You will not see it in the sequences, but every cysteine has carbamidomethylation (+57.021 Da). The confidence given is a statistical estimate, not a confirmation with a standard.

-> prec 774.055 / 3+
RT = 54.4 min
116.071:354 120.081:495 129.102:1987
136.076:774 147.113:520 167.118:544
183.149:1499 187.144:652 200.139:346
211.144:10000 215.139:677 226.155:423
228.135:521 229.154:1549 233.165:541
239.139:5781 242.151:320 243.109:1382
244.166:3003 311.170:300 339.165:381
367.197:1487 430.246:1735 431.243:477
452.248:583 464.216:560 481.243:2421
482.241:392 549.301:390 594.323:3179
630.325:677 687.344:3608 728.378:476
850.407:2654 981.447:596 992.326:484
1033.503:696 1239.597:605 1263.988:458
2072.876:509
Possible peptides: {"[+42.0106]-TLQNILEVEKEMYGAEWPK": "90%"}
Modified residues: acetylation on the N-terminus; Calculated mass: 2319.1457 Da; Cleavages seen: 7 of 18; Species: Homo sapiens; Observed mass: 2319.143 Da; Order taken from the database: T1-E11, A15-E16
Assigned peaks: 147.113 -> y1 +K, 244.166 -> y2 +P, 430.246 -> y3 +W, 630.325 -> y5 +AE, 687.344 -> y6 +G, 850.407 -> y7 +Y, 981.447 -> y8 +M, 129.102 -> y1-H2O, 226.155 -> y2-H2O, 239.139 -> b2-H2O, 367.197 -> b3-H2O, 481.243 -> b4-H2O, 594.323 -> b5-H2O, 116.071 -> a1, 229.154 -> a2, 200.139 -> int(NI-CO), 228.135 -> int(NI), 242.151 -> int(LQ), 243.109 -> int(QN), 136.076 -> imm Y

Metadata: Source species: Homo sapiens. Proteins were subjected to digestion with trypsin. Method used for fragmentation: HCD.